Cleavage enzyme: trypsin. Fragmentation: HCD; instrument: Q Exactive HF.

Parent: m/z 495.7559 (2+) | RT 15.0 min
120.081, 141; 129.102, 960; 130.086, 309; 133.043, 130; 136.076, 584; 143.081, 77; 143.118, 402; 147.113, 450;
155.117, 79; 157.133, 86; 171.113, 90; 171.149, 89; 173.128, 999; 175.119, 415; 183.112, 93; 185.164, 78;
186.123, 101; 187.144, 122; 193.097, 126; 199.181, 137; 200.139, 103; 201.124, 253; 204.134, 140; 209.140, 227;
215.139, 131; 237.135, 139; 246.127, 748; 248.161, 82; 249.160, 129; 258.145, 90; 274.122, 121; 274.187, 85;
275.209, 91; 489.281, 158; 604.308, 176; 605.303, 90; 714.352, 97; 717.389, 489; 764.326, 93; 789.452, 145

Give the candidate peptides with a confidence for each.
C[Carbamidomethyl]ILDEGKR - 0.99

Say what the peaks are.
a2 246.127
y6 717.389
y1 175.119
y5 604.308
y4 489.281
a1 133.043
b2 274.122

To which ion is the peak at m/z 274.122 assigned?
Peak m/z 274.122 -> b2: the first 2 residues (CI), charge 1+.